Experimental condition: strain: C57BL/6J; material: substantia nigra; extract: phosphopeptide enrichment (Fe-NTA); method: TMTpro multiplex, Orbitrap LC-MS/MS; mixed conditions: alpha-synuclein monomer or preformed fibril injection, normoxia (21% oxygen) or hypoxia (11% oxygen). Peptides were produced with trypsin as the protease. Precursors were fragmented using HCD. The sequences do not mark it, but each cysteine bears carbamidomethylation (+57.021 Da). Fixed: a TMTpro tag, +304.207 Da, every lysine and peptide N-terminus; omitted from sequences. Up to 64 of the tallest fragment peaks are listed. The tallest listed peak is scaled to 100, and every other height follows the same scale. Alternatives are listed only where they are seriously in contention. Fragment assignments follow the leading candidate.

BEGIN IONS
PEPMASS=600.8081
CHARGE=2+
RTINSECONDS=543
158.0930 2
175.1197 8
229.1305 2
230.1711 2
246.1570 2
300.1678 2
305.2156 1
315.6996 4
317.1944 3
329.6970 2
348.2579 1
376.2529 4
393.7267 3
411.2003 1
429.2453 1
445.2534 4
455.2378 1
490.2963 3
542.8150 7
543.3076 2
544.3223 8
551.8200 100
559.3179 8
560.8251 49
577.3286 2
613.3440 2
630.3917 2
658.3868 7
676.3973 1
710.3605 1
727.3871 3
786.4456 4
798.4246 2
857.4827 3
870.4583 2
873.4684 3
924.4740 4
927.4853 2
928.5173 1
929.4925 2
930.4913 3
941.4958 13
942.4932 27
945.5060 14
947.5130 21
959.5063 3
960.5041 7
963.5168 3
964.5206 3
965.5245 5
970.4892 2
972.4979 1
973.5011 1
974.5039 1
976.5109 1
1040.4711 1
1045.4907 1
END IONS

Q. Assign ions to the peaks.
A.
158.0930 y(1)-NH3
175.1197 y(1)
229.1305 y(2)-NH3
246.1570 y(2)
300.1678 y(3)-NH3
305.2156 cleaved tag
317.1944 y(3)
348.2579 a(1)
376.2529 b(1)
445.2534 y(4)
490.2963 b(2)
544.3223 y(5)
551.8200 prec-H3PO4^2+
559.3179 b(3)-H3PO4
613.3440 y(6)-H3PO4
658.3868 b(4)-H3PO4
727.3871 y(7)-H3PO4
786.4456 b(5)-H3PO4
857.4827 b(6)-H3PO4
928.5173 b(7)-H3PO4

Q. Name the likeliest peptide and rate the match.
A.
1) ANS[+79.9663]VQAAR [0.99]

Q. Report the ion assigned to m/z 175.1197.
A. m/z: 175.1197 | Ion: y(1) | Description: the last residue (R), charge 1+

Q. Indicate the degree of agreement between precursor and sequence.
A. Using the theoretical m/z of 600.8065, one obtains an error of +2.7 ppm.

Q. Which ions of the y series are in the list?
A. y1, y2, y3, y4 and y5.

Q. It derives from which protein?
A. Rabphilin-3A (Rph3a, P47708), residues 269 to 276.